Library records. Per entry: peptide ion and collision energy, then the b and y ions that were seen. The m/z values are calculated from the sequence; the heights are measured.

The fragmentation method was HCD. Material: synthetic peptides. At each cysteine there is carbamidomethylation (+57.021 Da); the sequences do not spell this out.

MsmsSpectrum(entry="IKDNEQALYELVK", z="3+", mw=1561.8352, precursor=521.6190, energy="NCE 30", peak_list=[(147.113, 25, "y1"), (242.186, 8, "b2"), (246.181, 14, "y2"), (300.653, 8, "b5++"), (326.189, 11, "y5++"), (359.265, 13, "y3"), (364.682, 15, "b6++"), (382.731, 9, "y6++"), (400.201, 5, "b7++"), (471.256, 4, "b4"), (488.308, 21, "y4"), (600.299, 14, "b5"), (603.822, 3, "y10++"), (651.371, 100, "y5"), (725.383, 19, "y12++"), (728.357, 11, "b6"), (764.455, 53, "y6"), (799.394, 31, "b7"), (835.492, 45, "y7"), (912.479, 5, "b8")])

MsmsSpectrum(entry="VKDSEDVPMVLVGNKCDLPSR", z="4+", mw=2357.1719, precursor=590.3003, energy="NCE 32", peak_list=[(175.119, 14, "y1"), (180.106, 4, "y3++"), (228.171, 7, "b2"), (262.151, 5, "y2"), (337.653, 5, "b6++"), (343.198, 5, "b3"), (359.204, 42, "y3"), (435.714, 10, "b8++"), (438.224, 11, "y7++"), (472.288, 35, "y4"), (495.245, 9, "y8++"), (501.234, 4, "b9++"), (523.756, 72, "y9++"), (529.278, 48, "y14+++"), (550.768, 4, "b10++"), (559.272, 5, "b5"), (573.290, 100, "y10++"), (587.315, 12, "y5"), (607.310, 4, "b11++"), (629.832, 84, "y11++"), (674.299, 55, "b6"), (679.366, 66, "y12++"), (742.377, 3, "b14++"), (744.887, 33, "y13++"), (747.345, 34, "y6"), (773.368, 57, "b7"), (793.413, 44, "y14++"), (875.440, 8, "y7"), (886.440, 3, "b16++"), (900.461, 3, "y16++"), (943.953, 4, "b17++"), (989.483, 7, "y8"), (1001.461, 27, "b9"), (1008.498, 3, "y18++"), (1046.505, 19, "y9"), (1100.529, 12, "b10"), (1145.573, 11, "y10"), (1213.613, 4, "b11"), (1258.657, 5, "y11")])

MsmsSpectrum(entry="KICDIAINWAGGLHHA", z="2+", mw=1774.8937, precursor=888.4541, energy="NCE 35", peak_list=[(227.114, 100, "y2"), (242.186, 14, "b2"), (364.173, 69, "y3"), (402.217, 19, "b3"), (477.257, 13, "y4"), (517.244, 37, "b4"), (534.278, 14, "y5"), (591.300, 46, "y6"), (630.328, 23, "b5"), (630.336, 23, "y12++"), (662.337, 38, "y7"), (701.365, 21, "b6"), (814.449, 10, "b7"), (848.416, 23, "y8"), (962.459, 44, "y9"), (1075.543, 25, "y10"), (1146.580, 49, "y11")])